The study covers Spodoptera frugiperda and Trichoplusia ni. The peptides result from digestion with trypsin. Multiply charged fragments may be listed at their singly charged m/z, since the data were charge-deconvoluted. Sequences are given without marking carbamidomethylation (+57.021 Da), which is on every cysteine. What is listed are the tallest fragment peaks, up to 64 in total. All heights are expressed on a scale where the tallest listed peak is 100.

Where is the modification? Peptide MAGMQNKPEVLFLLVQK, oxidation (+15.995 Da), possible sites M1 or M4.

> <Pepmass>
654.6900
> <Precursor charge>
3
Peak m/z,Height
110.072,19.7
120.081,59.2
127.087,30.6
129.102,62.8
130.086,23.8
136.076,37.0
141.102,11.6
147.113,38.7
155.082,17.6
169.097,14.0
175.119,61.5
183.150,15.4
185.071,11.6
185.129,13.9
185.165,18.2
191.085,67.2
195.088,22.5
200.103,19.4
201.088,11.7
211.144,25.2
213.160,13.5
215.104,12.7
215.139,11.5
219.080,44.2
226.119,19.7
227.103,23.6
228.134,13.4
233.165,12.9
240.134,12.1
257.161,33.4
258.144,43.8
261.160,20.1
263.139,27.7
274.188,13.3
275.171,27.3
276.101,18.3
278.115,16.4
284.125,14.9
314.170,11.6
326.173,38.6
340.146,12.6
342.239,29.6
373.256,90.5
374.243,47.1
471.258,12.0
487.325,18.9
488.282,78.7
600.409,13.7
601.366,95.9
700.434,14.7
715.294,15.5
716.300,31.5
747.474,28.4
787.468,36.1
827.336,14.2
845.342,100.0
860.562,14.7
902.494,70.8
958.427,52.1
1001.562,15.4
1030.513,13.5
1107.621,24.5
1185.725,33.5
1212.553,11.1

M1 is the site: M[+15.9949]AGMQNKPEVLFLLVQK. There is a fit between b2 at 219.080 and b3 at 276.101 and M1, and none between b2 at 219.080 and b3 at 276.101 and M4.

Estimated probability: 98%
Fragment matches: 120.081 = Imm-F | 129.102 = y1-H2O | 130.086 = y1-NH3 | 147.113 = y1 | 155.082 = b2-CH4SO | 191.085 = a2 | 219.080 = b2 | 257.161 = y2-H2O | 258.144 = y2-NH3 | 275.171 = y2 | 276.101 = b3 | 326.173 = int PEV | 374.243 = y3 | 487.325 = y4 | 600.409 = y5 | 747.474 = y6 | 860.562 = y7 | 1185.725 = y10